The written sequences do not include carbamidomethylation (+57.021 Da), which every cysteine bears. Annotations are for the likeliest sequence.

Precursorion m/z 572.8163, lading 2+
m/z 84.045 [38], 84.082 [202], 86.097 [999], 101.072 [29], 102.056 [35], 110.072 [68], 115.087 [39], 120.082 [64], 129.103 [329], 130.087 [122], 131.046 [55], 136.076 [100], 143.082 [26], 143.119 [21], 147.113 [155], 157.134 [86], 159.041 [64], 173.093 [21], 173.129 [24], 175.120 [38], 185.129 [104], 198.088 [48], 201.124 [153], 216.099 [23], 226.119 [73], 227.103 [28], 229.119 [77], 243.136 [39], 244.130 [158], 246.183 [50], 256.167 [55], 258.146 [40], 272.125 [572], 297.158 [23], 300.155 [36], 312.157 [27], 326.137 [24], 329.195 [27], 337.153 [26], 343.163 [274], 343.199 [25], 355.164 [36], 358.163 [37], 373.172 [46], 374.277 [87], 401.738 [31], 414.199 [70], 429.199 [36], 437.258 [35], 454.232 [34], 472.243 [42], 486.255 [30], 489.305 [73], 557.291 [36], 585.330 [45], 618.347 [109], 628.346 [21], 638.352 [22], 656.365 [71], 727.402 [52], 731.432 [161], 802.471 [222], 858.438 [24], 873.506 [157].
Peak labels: 147.113 y1 +K | 246.183 y2 +V | 374.277 y3 +K | 489.305 y4 +D | 618.347 y5 +E | 731.432 y6 +L | 802.471 y7 +A | 401.738 y7++ | 873.506 y8 +A | 437.258 y8++ | 159.041 b1 +[Carbamyl]-D | 272.125 b2 +L | 343.163 b3 +A | 414.199 b4 +A | 129.103 y1-H2O | 130.087 y1-NH3 | 131.046 a1 | 244.130 a2 | 115.087 internal-AA-CO | 143.082 internal-AA | 157.134 internal-LA-CO | 185.129 internal-LA | 243.136 internal-LE | 256.167 internal-LAA | 343.199 internal-DKV | 355.164 internal-EDK-H2O | 358.163 internal-LED | 373.172 internal-EDK | 429.199 internal-ALED | 472.243 internal-EDKV | 486.255 internal-LEDK | 84.045 imm E-H2O | 84.082 imm K-NH3 | 86.097 imm L/I | 102.056 imm E
Putative peptide: [Carbamyl]-DLAALEDKVK, very strong
Modified residues: carbamylation on the N-terminus
Elemental formula: C49H85N13O18
Matched intensity: 78%
Bonds covered: 9 of 9
From protein: Spectrin alpha chain, non-erythrocytic 1 (SPTAN1, Q13813)
Location: 303-312

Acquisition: Origin (species): Homo sapiens. Conditions of this sample: material: lung tissue; clinical group: lung squamous cell carcinoma tumor; method: label-free LC-MS/MS, Q Exactive, basic reversed-phase fractionation; fraction: bRPLC fraction 04. The protease used was trypsin. MS2 fragmentation method: HCD.